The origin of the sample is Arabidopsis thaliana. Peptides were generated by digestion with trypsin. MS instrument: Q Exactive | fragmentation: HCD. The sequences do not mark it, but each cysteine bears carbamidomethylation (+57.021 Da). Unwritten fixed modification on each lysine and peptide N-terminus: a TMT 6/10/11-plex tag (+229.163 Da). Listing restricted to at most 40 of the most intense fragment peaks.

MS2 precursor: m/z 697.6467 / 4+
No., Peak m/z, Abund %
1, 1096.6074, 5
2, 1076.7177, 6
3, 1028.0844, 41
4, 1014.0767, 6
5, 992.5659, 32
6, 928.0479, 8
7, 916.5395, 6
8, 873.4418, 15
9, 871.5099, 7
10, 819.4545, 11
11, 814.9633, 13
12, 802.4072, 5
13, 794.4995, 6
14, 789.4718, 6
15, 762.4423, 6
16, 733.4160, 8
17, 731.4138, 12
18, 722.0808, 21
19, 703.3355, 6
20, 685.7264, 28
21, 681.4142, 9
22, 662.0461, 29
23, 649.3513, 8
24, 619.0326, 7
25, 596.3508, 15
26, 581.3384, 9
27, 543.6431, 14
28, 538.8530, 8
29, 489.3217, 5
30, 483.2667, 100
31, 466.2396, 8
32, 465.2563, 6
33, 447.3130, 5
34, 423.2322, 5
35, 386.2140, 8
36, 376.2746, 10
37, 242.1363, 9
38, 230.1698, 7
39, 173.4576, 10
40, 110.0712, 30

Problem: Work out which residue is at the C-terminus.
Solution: Arginine, symbol R.

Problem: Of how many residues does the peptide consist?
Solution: 22 residues in total.

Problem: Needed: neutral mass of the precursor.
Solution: It comes to 2786.558 Da, via (m/z − 1.00728) × 4.

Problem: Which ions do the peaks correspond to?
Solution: 110.0712 (imm. H), 230.1698 (cleaved tag), 242.1363 (y5^2+), 386.2140 (y4), 466.2396 (y5-NH3), 483.2667 (y5), 543.6431 (b11^3+), 581.3384 (b12^3+), 596.3508 (y6), 619.0326 (b13^3+), 649.3513 (b4), 662.0461 (b14^3+), 685.7264 (b15^3+), 731.4138 (b16^3+), 733.4160 (y7), 762.4423 (b5), 814.9633 (b11^2+), 819.4545 (b6), 871.5099 (b12^2+), 916.5395 (y15^2+), 928.0479 (b13^2+), 992.5659 (b14^2+), 1028.0844 (b15^2+), 1096.6074 (b16^2+)

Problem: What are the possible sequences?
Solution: TNFGIGHSIKDLLEAHIPPGGR
Chance of being right: 99%

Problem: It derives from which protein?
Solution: Photosystem I P700 chlorophyll a apoprotein A2 (psaB, P56767), residues 293 to 314 (not unique: other genes encoding it, 1).

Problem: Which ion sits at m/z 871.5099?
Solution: Ion b12^2+ is the peak at m/z 871.5099: the first 12 residues (TNFGIGHSIKDL), charge 2+.